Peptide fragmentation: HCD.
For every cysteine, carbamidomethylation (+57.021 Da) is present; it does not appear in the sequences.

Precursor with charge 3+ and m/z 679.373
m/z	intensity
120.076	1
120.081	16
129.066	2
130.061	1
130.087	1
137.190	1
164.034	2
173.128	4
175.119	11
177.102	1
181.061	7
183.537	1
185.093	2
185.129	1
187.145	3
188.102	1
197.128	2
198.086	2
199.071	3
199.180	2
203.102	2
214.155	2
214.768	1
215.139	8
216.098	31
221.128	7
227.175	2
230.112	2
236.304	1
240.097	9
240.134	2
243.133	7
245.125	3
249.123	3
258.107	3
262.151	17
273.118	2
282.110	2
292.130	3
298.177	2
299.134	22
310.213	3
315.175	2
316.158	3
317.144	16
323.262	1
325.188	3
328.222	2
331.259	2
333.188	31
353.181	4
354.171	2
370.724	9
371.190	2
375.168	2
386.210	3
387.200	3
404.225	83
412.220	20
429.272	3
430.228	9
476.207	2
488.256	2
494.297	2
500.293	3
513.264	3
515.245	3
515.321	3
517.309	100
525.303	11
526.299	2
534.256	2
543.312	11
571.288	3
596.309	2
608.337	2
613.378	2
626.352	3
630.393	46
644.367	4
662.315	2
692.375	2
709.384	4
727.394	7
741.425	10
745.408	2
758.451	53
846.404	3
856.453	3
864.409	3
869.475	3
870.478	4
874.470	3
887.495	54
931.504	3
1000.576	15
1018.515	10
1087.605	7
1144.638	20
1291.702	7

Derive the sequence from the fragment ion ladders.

Precursor m/z 679.373, charge 3+, neutral mass 2035.097 Da.

y series from the C-terminal end, starting value H2O + H+ (19.018):
y1 175.119: +156.101 = R
y2 262.151: +87.032 = S
y3 333.188: +71.037 = A
y4 404.225: +71.037 = A
y5 517.309: +113.084 = L/I
y6 630.393: +113.084 = L/I
y7 758.451: +128.058 = Q
y8 887.495: +129.044 = E
y9 1000.576: +113.081 = L/I
y10 1087.605: +87.029 = S
y11 1144.638: +57.033 = G
y12 1291.702: +147.064 = F
MH+ minus the last y ion: 744.40 = a gap of unknown composition

b ions, from the N-terminus, starting at a proton (1.007):
b2 216.098: +215.091 = maybe N + T, or Q + S; order not shown
b3 317.144: +101.046 = T
b4 430.228: +113.084 = L/I
b5 543.312: +113.084 = L/I
b6 644.367: +101.055 = T
b7 745.408: +101.041 = T

From these steps alone: [215.091 Da]TLLTTFGSLEQLLAASR. Mass does not tell L from I, so L stands for either.

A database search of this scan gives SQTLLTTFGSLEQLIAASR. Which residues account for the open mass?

Gap 215.091 -> SQ (215.091)
Whole peptide: calculated 2035.095 Da, measured 2035.097.

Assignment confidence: very strong
Peak identities: 517.309 -> y(5), 404.225 -> y(4), 887.495 -> y(8), 758.451 -> y(7), 630.393 -> y(6), 333.188 -> y(3), 216.098 -> b(2), 299.134 -> b(3)-18, 1144.638 -> y(11), 412.220 -> b(4)-18, 262.151 -> y(2), 317.144 -> b(3), 120.081 -> imm(F), 1000.576 -> y(9), 525.303 -> b(5)-18, 175.119 -> y(1), 543.312 -> b(5), 1018.515 -> b(10)-18, 741.425 -> y(7)-17, 370.724 -> y(7)-18^2, 240.097 -> EQ-18 internal, 430.228 -> b(4), 215.139 -> TL internal, 727.394 -> b(7)-18, 1291.702 -> y(12), 243.133 -> LE internal, 1087.605 -> y(10), 221.128 -> TF-28 internal, 644.367 -> b(6), 353.181 -> LEQ-18 internal, 245.125 -> y(2)-17, 874.470 -> b(8)-18, 387.200 -> y(4)-17, 199.071 -> b(2)-17, 626.352 -> b(6)-18, 249.123 -> TF internal, 869.475 -> y(8)-18, 258.107 -> EQ internal, 292.130 -> FGS internal, 515.321 -> a(5), 187.145 -> TL-28 internal, 429.272 -> TLLT internal, 316.158 -> y(3)-17, 310.213 -> TLL-18 internal, 227.175 -> LL internal, 197.128 -> TL-18 internal, 328.222 -> TLL internal, 745.408 -> b(7), 185.093 -> TT-18 internal, 371.190 -> LEQ internal, 230.112 -> QT internal, 315.175 -> y(3)-18, 199.180 -> LL-28 internal, 203.102 -> TT internal, 198.086 -> b(2)-18, 185.129 -> IA internal, 188.102 -> a(2)